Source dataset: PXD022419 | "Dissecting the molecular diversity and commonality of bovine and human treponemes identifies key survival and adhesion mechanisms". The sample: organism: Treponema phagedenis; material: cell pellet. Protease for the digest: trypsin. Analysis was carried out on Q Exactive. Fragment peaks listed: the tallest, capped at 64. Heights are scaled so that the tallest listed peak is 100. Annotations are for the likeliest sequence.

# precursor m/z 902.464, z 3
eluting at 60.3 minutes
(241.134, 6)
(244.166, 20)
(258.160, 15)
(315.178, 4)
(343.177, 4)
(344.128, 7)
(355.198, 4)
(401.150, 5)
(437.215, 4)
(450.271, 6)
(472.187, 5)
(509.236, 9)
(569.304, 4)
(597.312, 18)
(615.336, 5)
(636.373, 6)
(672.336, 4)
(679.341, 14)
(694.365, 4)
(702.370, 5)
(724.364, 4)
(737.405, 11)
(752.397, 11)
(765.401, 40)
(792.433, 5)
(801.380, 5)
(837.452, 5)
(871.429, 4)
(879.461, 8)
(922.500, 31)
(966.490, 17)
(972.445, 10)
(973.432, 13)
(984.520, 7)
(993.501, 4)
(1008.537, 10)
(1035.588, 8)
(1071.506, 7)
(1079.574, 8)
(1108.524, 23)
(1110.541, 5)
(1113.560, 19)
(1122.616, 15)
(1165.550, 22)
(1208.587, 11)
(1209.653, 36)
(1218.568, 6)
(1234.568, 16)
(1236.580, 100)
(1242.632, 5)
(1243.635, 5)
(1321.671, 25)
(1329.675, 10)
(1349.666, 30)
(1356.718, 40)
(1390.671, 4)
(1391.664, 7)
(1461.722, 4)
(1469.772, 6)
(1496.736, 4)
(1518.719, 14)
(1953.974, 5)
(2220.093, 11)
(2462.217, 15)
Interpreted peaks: 244.166 is y2 +PK, 615.336 is y5 +ELE, 752.397 is y6 +H, 922.500 is y8 +GL, 1035.588 is y9 +L, 1122.616 is y10 +S, 1209.653 is y11 +S, 1356.718 is y12 +F, 315.178 is b3 +SAR, 597.312 is b6 +PGQ, 694.365 is b7 +P, 765.401 is b8 +A, 993.501 is b10 +PM, 1108.524 is b11 +D, 1165.550 is b12 +G, 1236.580 is b13 +A, 1349.666 is b14 +I, 1496.736 is b15 +F, 1953.974 is b20, 2220.093 is b22 +HE, 1110.541 is b22(2+), 2462.217 is b24 +LE, 355.198 is y3-H2O, 1218.568 is b13-H2O, 737.405 is a8, 1208.587 is a13, 1321.671 is a14, 344.128 is int PMD, 401.150 is int PMDG, 437.215 is int GLHE, 472.187 is int PMDGA, 509.236 is int HELE
Peptide: SARPGQPAPMDGAIFSSLGLHELEPK
Reliability: near certain
Monoisotopic mass: 2704.3643 Da; Intensity explained: 68%; Backbone bonds with an ion: 17 of 25; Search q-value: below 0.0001; Order not fixed by the main ion series: S1-R3, P4-Q6, P9-M10, G19-L20, L23-E24, P25-K26
Apparently also in the isolation window: WVGAGVYVGNENTFYK, charge 2, m/z 902.44; its peaks: 343.177 is b3, 672.336 is y5, 801.380 is y6, 972.445 is y8, 1071.506 is y9, 1234.568 is y10, 1390.671 is y12, 1518.719 is y14